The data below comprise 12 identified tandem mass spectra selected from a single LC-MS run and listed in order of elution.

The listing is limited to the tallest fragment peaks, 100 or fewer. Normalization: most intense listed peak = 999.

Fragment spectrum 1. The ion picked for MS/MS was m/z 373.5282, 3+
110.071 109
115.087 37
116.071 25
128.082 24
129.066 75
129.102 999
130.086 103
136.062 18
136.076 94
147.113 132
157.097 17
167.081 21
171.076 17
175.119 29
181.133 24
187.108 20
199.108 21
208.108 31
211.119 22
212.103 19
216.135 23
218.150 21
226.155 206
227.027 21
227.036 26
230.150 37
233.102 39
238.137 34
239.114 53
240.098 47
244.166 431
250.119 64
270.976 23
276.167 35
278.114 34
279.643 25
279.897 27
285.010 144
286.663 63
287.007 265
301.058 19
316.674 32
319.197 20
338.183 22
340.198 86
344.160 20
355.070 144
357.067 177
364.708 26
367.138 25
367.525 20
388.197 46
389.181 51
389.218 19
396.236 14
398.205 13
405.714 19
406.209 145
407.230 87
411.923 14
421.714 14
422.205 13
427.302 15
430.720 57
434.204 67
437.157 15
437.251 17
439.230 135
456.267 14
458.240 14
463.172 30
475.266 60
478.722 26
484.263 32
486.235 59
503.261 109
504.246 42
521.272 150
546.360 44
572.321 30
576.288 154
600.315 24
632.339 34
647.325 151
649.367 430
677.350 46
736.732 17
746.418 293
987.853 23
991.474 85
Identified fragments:
  110.071 imm. H
  136.076 imm. Y
  239.114 b2-H2O+
  240.098 b2-NH3+
  279.643 y4-H2O++
  338.183 y2+
  344.160 b3+
  367.525 precursor-H2O+++
  422.205 y3-NH3+
  439.230 y3+
  576.288 y4+
  647.325 y5+
Candidate: QQSKAHTRY
Match confidence: probable
Not ruled out: nothing close

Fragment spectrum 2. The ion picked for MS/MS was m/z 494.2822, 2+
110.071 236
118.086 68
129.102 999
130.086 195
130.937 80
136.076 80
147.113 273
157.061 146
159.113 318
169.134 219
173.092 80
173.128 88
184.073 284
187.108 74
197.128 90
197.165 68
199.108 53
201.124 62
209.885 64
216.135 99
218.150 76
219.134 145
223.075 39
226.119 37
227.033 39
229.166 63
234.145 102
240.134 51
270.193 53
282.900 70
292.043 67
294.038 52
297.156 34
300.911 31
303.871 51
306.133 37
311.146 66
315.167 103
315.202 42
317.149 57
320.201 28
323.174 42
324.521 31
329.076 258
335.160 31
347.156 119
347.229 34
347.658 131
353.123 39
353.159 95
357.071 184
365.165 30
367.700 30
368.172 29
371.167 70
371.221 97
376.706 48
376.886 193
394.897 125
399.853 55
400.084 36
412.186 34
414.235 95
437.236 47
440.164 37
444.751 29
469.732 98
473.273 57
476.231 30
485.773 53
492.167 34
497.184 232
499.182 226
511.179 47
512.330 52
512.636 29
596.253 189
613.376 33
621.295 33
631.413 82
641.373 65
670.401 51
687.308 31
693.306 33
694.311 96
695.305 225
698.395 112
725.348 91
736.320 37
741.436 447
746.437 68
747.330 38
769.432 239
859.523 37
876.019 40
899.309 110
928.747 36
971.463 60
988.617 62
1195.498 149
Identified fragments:
  118.086 y1+
  201.124 y2-H2O+
  219.134 y2+
  270.193 b2+
  376.706 b7-NH3++
  476.231 y5+
  485.773 precursor-NH3++
  512.330 b4+
  613.376 a5+
  641.373 b5+
  670.401 a6+
  698.395 b6+
  741.436 a7+
  769.432 b7+
Candidate: RLKNEGATV
Match confidence: probable
Not ruled out: nothing close

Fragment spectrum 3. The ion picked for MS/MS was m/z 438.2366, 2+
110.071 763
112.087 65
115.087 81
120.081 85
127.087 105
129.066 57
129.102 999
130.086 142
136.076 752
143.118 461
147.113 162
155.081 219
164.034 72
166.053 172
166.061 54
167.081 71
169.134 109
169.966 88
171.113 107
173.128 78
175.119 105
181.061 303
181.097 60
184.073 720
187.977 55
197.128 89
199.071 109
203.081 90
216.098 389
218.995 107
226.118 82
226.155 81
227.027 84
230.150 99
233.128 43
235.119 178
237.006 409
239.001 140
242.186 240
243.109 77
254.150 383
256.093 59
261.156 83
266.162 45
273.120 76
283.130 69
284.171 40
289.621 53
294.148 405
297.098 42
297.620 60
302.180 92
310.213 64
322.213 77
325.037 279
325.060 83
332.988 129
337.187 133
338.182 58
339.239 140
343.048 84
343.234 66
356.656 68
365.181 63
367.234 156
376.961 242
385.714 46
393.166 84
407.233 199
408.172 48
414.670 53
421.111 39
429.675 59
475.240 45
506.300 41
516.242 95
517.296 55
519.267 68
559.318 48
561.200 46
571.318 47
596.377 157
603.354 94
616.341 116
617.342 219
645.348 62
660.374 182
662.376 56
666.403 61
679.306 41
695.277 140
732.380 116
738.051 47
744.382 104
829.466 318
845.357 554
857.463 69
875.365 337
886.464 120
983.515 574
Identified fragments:
  166.053 y1+
  199.071 b2-NH3+
  216.098 b2+
  230.150 y2-CH4SO+
  256.093 b3-NH3+
  273.120 b3+
  294.148 y2+
  302.180 y5++
  343.234 y3-CH4SO+
  407.233 y3+
  506.300 y4+
  596.377 y6-CH4SO+
  603.354 y5+
  660.374 y6+
Candidate: SQGPVLKM[+15.9949]
Match confidence: probable
Not ruled out: nothing close

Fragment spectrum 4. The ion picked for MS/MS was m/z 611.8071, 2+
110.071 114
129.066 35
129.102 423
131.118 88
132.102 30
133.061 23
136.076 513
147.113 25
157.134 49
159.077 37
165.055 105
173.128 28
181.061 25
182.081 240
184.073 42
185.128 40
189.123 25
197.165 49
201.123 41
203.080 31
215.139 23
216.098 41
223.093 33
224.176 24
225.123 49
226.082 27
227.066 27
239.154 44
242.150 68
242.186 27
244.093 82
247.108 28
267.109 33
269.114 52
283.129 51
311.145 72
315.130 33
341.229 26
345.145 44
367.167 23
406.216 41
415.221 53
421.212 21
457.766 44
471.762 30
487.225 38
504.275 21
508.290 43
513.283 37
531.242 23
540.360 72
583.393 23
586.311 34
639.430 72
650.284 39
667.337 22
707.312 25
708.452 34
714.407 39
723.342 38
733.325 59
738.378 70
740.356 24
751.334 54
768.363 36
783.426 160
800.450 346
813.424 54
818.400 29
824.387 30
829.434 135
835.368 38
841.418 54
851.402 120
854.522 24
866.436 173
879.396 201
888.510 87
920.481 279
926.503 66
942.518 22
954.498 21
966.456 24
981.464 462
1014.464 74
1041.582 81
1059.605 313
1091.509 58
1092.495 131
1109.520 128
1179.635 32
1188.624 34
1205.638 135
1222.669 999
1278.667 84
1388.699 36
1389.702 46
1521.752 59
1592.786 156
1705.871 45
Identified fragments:
  136.076 imm. Y
  182.081 y1+
  225.123 b2-NH3+
  242.150 b2+
  269.114 y2+
  315.130 internal-DQA
  421.212 b7++
  667.337 y5+
  738.378 y6+
  813.424 a7+
  824.387 b7-NH3+
  841.418 b7+
  866.436 y7+
  926.503 a8+
  954.498 b8+
  981.464 y8+
  1091.509 y9-H2O+
  1092.495 y9-NH3+
  1109.520 y9+
Candidate: IQDQARELSY
Match confidence: secure
Not ruled out: nothing close

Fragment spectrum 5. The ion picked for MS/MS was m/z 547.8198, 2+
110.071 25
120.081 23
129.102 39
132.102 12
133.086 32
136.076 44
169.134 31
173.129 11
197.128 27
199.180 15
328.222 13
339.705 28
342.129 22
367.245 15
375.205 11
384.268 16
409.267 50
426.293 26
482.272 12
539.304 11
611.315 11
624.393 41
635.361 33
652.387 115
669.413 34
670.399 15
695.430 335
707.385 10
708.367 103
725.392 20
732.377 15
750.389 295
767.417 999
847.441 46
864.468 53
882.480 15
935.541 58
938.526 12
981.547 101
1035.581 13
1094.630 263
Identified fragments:
  132.102 y1+
  169.134 internal-PV-CO
  197.128 internal-PV
  328.222 y3+
  342.129 internal-PED
  367.245 internal-LRP
  375.205 b6-H2O++
  409.267 b3-NH3+
  426.293 b3+
  482.272 b8++
  539.304 precursor-NH3++
  624.393 a5+
  635.361 b5-NH3+
  652.387 b5+
  750.389 b6-NH3+
  767.417 b6+
  847.441 b7-NH3+
  864.468 b7+
  938.526 y8+
  1094.630 precursor+
Candidate: RLRPEDPVL
Match confidence: secure
Not ruled out: nothing close

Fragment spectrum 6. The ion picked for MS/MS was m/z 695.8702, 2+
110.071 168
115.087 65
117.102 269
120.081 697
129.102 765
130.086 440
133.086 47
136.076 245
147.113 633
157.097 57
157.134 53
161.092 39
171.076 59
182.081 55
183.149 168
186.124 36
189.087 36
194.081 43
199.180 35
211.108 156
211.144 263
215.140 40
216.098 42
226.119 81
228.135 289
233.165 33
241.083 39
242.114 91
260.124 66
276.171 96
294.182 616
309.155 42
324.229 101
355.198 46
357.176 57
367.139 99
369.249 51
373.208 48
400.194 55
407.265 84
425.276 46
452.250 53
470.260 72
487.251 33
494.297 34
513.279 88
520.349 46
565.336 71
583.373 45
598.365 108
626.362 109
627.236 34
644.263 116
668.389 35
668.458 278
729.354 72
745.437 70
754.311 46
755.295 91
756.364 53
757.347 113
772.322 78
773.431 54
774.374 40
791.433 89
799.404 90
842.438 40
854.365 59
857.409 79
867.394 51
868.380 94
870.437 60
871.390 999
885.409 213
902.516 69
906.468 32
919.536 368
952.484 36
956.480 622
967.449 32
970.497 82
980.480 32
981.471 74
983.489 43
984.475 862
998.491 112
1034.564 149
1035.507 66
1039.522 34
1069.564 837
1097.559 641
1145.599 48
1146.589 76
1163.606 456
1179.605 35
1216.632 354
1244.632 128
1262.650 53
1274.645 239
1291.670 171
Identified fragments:
  120.081 imm. F
  129.102 y1-H2O+
  130.086 y1-NH3+
  147.113 y1+
  211.108 b2-NH3+
  228.135 b2+
  276.171 y2-H2O+
  294.182 y2+
  357.176 b3+
  400.194 internal-DQR
  407.265 y3+
  513.279 internal-QRDL
  520.349 y4+
  756.364 b6+
  854.365 b7-NH3+
  871.390 b7+
  902.516 y7-NH3+
  919.536 y7+
  956.480 a8+
  967.449 b8-NH3+
  984.475 b8+
  1034.564 y8+
  1069.564 a9+
  1097.559 b9+
  1145.599 y9-H2O+
  1146.589 y9-NH3+
  1163.606 y9+
  1216.632 a10+
  1244.632 b10+
  1274.645 y10-NH3+
  1291.670 y10+
Candidate: VQEDQRDLIFK
Match confidence: secure
Not ruled out: nothing close

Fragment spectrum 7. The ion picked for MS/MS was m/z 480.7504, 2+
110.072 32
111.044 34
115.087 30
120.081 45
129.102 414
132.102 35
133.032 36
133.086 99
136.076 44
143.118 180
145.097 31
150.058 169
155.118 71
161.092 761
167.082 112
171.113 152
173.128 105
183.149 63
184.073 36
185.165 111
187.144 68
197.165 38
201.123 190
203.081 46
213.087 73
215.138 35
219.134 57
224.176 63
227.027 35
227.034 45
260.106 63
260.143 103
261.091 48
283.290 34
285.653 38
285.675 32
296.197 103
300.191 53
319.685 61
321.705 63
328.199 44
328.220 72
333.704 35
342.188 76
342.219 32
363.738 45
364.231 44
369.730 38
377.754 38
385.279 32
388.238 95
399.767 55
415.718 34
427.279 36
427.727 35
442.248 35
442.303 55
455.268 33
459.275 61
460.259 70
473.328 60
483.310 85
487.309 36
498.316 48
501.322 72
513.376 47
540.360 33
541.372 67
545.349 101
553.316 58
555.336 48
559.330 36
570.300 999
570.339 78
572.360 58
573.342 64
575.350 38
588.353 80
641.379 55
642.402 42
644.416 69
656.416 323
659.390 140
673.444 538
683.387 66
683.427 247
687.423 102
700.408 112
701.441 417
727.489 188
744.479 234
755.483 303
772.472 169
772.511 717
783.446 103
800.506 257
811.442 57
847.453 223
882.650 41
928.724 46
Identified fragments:
  150.058 y1+
  219.134 b4-H2O++
  260.106 y2-H2O+
  261.091 y2-NH3+
  285.653 b5++
  342.188 b3+
  427.279 a4+
  455.268 b4+
  570.300 b5+
  683.387 b6+
  783.446 a7+
  811.442 b7+
Candidate: GQRIDIQM
Match confidence: probable
Not ruled out: nothing close

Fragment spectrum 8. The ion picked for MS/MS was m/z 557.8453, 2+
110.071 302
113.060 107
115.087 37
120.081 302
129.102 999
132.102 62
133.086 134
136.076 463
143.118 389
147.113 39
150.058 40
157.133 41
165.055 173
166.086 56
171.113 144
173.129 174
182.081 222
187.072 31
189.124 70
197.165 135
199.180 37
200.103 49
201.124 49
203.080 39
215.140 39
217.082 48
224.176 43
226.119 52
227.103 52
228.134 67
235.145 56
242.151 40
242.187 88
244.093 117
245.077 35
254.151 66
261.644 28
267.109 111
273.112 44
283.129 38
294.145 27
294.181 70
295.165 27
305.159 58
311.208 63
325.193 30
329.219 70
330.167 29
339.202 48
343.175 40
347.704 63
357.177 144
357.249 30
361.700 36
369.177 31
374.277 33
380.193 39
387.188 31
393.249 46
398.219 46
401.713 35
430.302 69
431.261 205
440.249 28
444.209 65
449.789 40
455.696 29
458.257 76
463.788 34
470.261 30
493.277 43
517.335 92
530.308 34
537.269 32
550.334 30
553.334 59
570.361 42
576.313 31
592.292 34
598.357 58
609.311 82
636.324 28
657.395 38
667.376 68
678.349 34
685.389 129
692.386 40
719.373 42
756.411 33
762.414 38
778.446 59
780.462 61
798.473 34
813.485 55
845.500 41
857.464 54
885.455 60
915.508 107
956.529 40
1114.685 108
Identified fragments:
  132.102 y1+
  171.113 y2-H2O+
  189.124 y2+
  224.176 b2-H2O+
  242.187 b2+
  339.202 b3-NH3+
  430.302 y4+
  463.788 b8++
  517.335 y5+
  570.361 a5+
  598.357 b5+
  657.395 a6+
  667.376 b6-H2O+
  685.389 b6+
  813.485 b7+
  1114.685 precursor+
Candidate: KLNEISKLGI
Match confidence: probable
Not ruled out: nothing close

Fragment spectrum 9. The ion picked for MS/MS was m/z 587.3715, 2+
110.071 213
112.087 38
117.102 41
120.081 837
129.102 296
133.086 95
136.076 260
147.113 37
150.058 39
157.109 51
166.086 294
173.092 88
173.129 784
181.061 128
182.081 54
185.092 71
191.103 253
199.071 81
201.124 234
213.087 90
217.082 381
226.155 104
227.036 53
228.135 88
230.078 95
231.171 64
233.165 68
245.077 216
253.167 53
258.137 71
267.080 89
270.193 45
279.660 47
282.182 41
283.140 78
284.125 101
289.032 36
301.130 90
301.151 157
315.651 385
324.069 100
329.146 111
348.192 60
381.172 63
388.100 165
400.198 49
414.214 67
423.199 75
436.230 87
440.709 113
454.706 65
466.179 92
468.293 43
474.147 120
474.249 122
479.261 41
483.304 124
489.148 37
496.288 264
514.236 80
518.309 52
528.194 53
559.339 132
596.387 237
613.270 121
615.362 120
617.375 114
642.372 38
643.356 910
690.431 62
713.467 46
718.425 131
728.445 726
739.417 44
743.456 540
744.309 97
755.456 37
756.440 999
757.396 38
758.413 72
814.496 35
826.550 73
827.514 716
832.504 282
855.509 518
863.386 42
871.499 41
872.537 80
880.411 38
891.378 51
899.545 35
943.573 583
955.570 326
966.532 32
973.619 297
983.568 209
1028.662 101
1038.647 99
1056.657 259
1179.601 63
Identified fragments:
  112.087 imm. R-NH3
  120.081 imm. F
  173.129 a2+
  201.124 b2+
  231.171 y2+
  348.192 b3+
  468.293 internal-LRTP
  483.304 internal-RTPK
  518.309 internal-FLRT
  617.375 b5+
  690.431 a6+
  713.467 y6+
  718.425 b6+
  826.550 y7+
  943.573 b8+
  973.619 y8+
  1028.662 a9+
  1038.647 b9-H2O+
  1056.657 b9+
Candidate: SLFLRTPKIV
Match confidence: secure
Not ruled out: nothing close

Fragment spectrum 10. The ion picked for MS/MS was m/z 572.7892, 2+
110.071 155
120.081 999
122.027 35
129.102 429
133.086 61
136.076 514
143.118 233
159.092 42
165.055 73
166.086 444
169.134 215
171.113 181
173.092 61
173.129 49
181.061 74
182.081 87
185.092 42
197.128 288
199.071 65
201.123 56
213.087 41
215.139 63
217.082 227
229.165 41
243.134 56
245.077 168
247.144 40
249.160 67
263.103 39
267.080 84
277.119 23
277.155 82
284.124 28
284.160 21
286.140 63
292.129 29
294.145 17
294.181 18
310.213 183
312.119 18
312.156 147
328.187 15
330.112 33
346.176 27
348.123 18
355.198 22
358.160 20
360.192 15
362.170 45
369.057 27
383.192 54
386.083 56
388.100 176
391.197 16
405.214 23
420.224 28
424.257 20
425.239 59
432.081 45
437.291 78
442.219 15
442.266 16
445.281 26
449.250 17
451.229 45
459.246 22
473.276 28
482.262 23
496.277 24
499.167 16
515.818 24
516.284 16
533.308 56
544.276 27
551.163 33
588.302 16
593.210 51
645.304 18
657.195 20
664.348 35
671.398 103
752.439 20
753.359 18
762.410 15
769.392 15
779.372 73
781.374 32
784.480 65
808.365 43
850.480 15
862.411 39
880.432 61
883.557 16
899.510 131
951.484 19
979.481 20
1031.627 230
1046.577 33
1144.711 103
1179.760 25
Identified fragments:
  120.081 imm. F
  136.076 imm. Y
  166.086 y1+
  229.165 a2+
  247.144 y2-H2O+
  330.112 internal-MDT-H2O
  348.123 internal-MDT
  405.214 internal-QYI
  420.224 b3+
  516.284 b4-NH3+
  533.308 b4+
  664.348 b5+
  779.372 b6+
  862.411 b7-H2O+
Candidate: KQYIMDTVF
Match confidence: secure
Not ruled out: nothing close

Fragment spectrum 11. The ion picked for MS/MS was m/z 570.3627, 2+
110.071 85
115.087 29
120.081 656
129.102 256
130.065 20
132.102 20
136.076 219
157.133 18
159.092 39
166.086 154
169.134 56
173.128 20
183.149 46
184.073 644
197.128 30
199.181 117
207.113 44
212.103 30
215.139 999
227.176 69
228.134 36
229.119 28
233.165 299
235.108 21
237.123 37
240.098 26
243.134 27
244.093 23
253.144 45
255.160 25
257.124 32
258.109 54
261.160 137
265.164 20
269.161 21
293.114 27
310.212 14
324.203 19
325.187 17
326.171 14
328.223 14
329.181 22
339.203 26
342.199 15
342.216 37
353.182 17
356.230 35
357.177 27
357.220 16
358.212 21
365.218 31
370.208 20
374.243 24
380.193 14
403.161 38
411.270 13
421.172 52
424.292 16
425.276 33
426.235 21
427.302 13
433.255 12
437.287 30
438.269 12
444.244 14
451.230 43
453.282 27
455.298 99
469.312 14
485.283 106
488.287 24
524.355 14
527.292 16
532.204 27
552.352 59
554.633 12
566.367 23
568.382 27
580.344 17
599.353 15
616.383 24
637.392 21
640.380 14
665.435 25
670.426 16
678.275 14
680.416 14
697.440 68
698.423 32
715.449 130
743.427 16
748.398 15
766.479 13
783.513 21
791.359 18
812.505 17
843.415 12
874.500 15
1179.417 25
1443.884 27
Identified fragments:
  120.081 imm. F
  197.128 y2-H2O+
  199.181 internal-LI-CO
  215.139 y2+
  227.176 internal-LI
  228.134 internal-IN
  233.165 a2+
  261.160 b2+
  310.212 y3-H2O+
  328.223 y3+
  342.216 internal-NKV
  356.230 b3-H2O+
  374.243 b3+
  425.276 y4+
  455.298 internal-INKV
  469.312 internal-LINK
  488.287 b4+
  599.353 b5-NH3+
  616.383 b5+
  697.440 b6-H2O+
  698.423 b6-NH3+
  715.449 b6+
  766.479 y7+
  812.505 b7+
Candidate: FLINKVPLPV
Match confidence: secure
Not ruled out: nothing close

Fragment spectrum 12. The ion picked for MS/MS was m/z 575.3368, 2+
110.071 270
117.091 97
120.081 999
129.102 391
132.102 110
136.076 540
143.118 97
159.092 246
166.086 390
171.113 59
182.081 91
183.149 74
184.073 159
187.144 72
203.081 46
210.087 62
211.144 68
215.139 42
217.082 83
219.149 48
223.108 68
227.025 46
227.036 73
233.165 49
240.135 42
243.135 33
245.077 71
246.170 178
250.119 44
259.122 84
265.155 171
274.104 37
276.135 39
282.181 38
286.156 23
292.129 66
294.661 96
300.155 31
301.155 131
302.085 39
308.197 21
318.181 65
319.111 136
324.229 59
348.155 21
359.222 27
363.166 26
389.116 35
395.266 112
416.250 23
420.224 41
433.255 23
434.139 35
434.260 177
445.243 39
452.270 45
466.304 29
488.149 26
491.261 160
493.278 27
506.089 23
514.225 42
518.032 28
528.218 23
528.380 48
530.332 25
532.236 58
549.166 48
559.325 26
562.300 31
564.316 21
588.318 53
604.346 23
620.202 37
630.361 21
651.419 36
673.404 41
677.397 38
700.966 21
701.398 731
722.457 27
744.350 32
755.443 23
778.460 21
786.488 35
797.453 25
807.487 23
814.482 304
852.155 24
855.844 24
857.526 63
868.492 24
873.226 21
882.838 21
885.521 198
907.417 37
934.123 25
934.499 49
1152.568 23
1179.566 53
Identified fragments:
  120.081 imm. F
  136.076 imm. Y
  143.118 internal-AV-CO
  166.086 y1+
  171.113 internal-AV
  183.149 internal-PL-CO
  211.144 internal-PL
  240.135 b2-NH3+
  265.155 y2+
  282.181 internal-APL
  292.129 internal-QY
  294.661 b5++
  318.181 y3-H2O+
  324.229 internal-PLL
  363.166 internal-QYA
  395.266 internal-APLL
  420.224 b3+
  434.260 b8-H2O++
  445.243 internal-YAPL
  491.261 b4+
  588.318 b5+
  673.404 a6+
  701.398 b6+
  786.488 a7+
  797.453 b7-NH3+
  814.482 b7+
  857.526 a8+
  868.492 b8-NH3+
  885.521 b8+
Candidate: KQYAPLLAVF
Match confidence: secure
Not ruled out: nothing close

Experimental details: Species: Homo sapiens. Conditions of this sample: material: lung tumor tissue; clinical group: non-small cell lung carcinoma; extract: MHC class I immunoprecipitation (W6/32), eluted peptides. Note that the peptides were measured with no protease digestion. The mass spectrometer used for acquisition was orbitrap.